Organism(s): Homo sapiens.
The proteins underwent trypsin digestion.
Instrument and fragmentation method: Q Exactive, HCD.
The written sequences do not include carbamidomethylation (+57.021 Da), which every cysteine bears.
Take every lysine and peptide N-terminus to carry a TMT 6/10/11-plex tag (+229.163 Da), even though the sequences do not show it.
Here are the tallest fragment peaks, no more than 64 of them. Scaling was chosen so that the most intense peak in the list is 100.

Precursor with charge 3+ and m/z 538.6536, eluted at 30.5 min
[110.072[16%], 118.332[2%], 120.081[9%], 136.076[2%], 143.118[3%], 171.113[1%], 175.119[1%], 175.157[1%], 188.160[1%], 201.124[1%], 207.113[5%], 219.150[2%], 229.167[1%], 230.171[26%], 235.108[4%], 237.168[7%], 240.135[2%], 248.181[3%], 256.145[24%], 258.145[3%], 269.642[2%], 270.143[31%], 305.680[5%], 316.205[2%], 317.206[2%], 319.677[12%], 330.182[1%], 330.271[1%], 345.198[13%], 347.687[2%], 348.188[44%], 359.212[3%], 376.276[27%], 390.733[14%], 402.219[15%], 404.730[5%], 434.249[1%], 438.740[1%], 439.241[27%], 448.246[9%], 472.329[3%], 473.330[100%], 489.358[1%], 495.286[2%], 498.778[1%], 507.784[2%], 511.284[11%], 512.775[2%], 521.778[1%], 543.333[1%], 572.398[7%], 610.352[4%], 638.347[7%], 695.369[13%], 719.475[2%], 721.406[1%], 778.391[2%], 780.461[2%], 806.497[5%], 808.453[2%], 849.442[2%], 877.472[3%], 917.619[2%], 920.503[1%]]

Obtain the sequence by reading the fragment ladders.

The 3+ precursor ion, m/z 538.6536, has neutral mass 1612.939 Da.

y series from the C-terminal end, starting value H2O + H+ (19.018):
y1 376.276: +357.258 = K(+229.16)
y2 473.330: +97.054 = P
y3 572.398: +99.068 = V
y5 806.497: +234.099 = a gap that may be A + Y, or F + S, or H + P (this step gives no order)
Last y ion to MH+: 807.45 = a gap (residues unknown)

From the N-terminus, the b series, with one proton (1.007) as its origin:
b1 345.198: +344.191 = a gap consistent with D, after taking off the terminal +229.16
b2 402.219: +57.021 = G
b4 638.347: +236.128 = a gap that may be H + V (this step gives no order)
b5 695.369: +57.022 = G
b6 808.453: +113.084 = L/I

What the steps support is (344.191 Da)G(236.128 Da)GL(234.099 Da)VPK; they leave the rest open. L stands for leucine or isoleucine, which have the same mass.

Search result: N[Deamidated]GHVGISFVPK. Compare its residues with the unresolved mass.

344.191: [TMT6plex]-N[Deamidated], 344.190 by calculation
236.128: HV, 236.127 by calculation
234.099: SF, 234.100 by calculation
Calculated mass 1612.934 Da; observed 1612.939 Da.

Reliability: 99%
What each peak is:
Imm-H: 110.072
Imm-F: 120.081
int GI-CO: 143.118
int GI: 171.113
int IS: 201.124
int SF-CO: 207.113
intact tag: 230.171
int SF: 235.108
y2²⁺: 237.168
int GIS-H2O: 240.135
int GIS: 258.145
b3²⁺: 270.143
a1: 317.206
b4²⁺: 319.677
b1: 345.198
b5²⁺: 348.188
y1: 376.276
b2: 402.219
b6²⁺: 404.730
b7-H2O²⁺: 439.241
b7²⁺: 448.246
y2: 473.330
a3: 511.284
b8-H2O²⁺: 512.775
b8²⁺: 521.778
y3: 572.398
a4: 610.352
b4: 638.347
b5: 695.369
a6: 780.461
y5: 806.497
b6: 808.453
b7-H2O: 877.472